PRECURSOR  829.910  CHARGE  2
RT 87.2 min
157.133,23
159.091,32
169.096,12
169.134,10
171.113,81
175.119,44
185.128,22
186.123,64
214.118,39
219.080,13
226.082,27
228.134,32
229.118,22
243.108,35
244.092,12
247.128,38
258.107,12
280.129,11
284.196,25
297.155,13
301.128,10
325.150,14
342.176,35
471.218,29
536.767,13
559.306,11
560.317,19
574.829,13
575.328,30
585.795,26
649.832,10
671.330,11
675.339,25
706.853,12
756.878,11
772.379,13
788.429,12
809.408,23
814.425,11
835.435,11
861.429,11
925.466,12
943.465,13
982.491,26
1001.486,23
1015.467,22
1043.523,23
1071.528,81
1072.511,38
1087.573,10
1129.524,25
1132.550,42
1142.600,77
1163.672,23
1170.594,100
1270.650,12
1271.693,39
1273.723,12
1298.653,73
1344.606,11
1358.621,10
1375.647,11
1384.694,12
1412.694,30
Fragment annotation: 247.128: y2 +VE, 1001.486: y8, 1132.550: y9 +M, 1375.647: y11 +DQ, 171.113: b2 +AV, 284.196: b3 +I, 814.425: b7, 943.465: b8 +E, 1071.528: b9 +Q, 1170.594: b10 +V, 585.795: b10++, 1298.653: b11 +Q, 649.832: b11++, 1412.694: b12 +N, 706.853: b12++, 229.118: y2-H2O, 471.218: y4-H2O, 1358.621: y11-NH3, 925.466: b8-H2O, 1043.523: a9, 1142.600: a10, 1270.650: a11, 1384.694: a12, 342.176: VQN internal
First choice: AVIDQMREQVQNVE (confidence 99%)
Mods: none
Formula: C68H115N21O25S
Calculated mass: 1657.8094 Da
Explained intensity: 49%
Bond coverage: 10 of 13
Species: Ruegeria pomeroyi

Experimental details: Organisms in this study: Alteromonas macleodii and Ruegeria pomeroyi DSS-3. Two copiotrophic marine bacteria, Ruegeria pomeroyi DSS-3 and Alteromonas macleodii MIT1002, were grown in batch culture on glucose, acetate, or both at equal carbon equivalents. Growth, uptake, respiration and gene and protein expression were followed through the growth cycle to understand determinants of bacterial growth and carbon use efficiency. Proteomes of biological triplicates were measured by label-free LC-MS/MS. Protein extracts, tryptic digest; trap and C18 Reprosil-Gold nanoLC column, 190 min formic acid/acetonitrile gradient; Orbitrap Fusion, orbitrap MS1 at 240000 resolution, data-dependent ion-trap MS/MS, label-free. Experimental condition: strain: DSS-3; material: cells; medium: acetate. Protein digestion was performed with trypsin. Instrument | Orbitrap Fusion.